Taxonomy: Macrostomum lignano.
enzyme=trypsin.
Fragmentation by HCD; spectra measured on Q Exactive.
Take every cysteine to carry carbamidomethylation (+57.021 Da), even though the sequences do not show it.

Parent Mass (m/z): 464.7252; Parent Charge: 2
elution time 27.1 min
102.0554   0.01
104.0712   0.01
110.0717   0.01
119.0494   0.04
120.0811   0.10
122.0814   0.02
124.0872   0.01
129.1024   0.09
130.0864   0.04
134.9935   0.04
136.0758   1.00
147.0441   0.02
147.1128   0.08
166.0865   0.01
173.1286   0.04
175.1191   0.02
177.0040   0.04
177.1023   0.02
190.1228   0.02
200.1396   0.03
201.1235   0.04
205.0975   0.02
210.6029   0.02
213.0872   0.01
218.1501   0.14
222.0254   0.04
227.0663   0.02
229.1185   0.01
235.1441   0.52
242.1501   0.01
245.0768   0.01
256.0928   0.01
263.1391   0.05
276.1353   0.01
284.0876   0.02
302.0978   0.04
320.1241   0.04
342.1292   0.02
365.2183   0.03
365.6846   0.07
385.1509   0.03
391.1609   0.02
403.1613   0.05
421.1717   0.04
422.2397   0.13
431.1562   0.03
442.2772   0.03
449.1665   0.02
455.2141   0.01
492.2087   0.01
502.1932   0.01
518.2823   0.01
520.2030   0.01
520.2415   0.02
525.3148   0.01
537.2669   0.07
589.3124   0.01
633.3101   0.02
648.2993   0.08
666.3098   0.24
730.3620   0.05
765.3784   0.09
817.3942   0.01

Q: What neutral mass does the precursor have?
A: 927.436 Da, which is the difference m/z − 1.00728 multiplied by 2.

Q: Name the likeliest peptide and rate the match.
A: YVEDGFAK 0.99

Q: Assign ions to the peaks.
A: 147.11 y1, 218.15 y2, 365.22 y3, 422.24 y4, 537.27 y5, 666.31 y6, 765.38 y7, 263.14 b2, 129.10 y1-H2O, 130.09 y1-NH3, 200.14 y2-H2O, 201.12 y2-NH3, 520.24 y5-NH3, 648.30 y6-H2O, 235.14 a2, 177.10 int(GF-CO), 205.10 int(GF), 227.07 int(ED-H2O), 229.12 int(VE), 245.08 int(ED), 276.14 int(GFA), 284.09 int(EDG-H2O), 302.10 int(EDG), 320.12 int(DGF), 391.16 int(DGFA), 449.17 int(EDGF), 102.06 immonium E, 120.08 immonium F, 136.08 immonium Y

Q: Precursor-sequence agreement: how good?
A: From the calculated m/z, 464.7242, an error of +2.2 ppm follows.